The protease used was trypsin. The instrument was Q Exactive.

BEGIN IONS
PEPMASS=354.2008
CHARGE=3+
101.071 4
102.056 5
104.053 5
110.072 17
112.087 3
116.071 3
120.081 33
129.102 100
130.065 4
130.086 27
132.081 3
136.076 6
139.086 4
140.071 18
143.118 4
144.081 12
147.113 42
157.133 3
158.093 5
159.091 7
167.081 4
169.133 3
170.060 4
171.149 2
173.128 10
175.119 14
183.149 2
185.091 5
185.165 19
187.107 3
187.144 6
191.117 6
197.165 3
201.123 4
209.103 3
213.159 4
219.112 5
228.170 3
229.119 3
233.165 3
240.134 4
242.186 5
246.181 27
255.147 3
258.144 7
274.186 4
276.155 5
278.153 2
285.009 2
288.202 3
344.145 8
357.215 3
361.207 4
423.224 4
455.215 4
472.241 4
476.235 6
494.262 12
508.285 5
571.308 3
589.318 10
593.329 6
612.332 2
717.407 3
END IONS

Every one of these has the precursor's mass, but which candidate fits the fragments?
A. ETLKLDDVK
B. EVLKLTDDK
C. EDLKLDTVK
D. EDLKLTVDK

A - ETLKLDDVK.

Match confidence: 99%
Annotation: y1-H2O at 129.102, y1 at 147.113, y1-NH3 at 130.086, y2 at 246.181, y5 at 589.318, LDD internal at 344.145, y4 at 476.235, a1 at 102.056, KLDD internal at 472.241, y3 at 361.207, y2-H2O at 228.170, KLD internal at 357.215, y5-H2O at 571.308, y6 at 717.407